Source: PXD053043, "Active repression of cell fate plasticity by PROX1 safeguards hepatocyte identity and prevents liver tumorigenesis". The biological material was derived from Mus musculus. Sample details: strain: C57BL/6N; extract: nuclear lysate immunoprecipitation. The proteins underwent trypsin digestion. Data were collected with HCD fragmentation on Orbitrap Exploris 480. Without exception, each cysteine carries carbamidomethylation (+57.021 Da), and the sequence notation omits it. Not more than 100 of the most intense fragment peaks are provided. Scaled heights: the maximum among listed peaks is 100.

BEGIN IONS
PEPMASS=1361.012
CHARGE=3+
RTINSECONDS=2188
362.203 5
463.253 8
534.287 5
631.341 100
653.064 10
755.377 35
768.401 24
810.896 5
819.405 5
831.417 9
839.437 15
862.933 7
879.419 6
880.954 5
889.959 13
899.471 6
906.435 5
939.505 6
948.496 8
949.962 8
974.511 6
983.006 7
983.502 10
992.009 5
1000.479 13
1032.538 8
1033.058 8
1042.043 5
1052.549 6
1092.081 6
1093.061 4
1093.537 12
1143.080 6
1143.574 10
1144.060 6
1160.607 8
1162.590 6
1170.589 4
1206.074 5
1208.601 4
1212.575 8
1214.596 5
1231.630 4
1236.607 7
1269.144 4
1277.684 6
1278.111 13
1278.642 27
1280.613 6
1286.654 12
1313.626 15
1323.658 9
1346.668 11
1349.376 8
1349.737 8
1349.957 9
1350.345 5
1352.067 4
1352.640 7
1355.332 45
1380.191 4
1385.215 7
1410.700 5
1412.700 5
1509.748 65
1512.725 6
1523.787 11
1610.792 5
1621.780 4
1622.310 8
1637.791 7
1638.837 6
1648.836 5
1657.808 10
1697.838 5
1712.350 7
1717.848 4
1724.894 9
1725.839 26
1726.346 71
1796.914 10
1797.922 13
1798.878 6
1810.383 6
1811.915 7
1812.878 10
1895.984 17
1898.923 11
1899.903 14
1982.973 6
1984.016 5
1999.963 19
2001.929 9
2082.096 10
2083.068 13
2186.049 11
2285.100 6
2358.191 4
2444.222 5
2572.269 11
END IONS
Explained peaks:
y3 362.203
y4 463.253
y5 534.287
y6 631.341
y7 768.401
y8 839.437
y10 1052.549
y11 1212.575
y12 1313.626
y13 1412.700
y14 1509.748
y14(2+) 755.377
y15 1637.791
y15(2+) 819.405
y16(2+) 862.933
y17(2+) 906.435
y18 1898.923
y18(2+) 949.962
y19 1999.963
y19(2+) 1000.479
y21 2186.049
y21(2+) 1093.537
y22 2285.100
y22(2+) 1143.080
b11 1160.607
b12 1323.658
b13 1410.700
b14 1523.787
b15 1610.792
b16 1697.838
b17 1796.914
b18 1895.984
b18(2+) 948.496
b19(2+) 992.009
b20 2082.096
b21(2+) 1092.081
b24 2444.222
b25 2572.269
b25(2+) 1286.654
b31(2+) 1621.780
b33(2+) 1725.839
y15-NH3(2+) 810.896
b11-NH3 1143.574
b17-H2O(2+) 889.959
b18-H2O(2+) 939.505
b19-H2O(2+) 983.006
b19-NH3(2+) 983.502
b20-H2O(2+) 1032.538
b23-NH3(2+) 1170.589
b25-NH3(2+) 1278.111
b32-NH3(2+) 1648.836
p-NH3(3+) 1355.332
b33(2+) M+1 1726.346
b17 M+1 1797.922
First choice: TFPSVRQSSGLYSLSSVVSVTSSSQPVTCNVAHPATNTK (confidence 0.99)
Mods: only the fixed ones
Elemental formula: C174H282N50O61S
Calculated monoisotopic mass: 4080.0222 Da
Bonds covered: 25 of 38
Observed mass: 4080.014 Da
Order taken from the database: T1-L11, N30-V31, N37-K39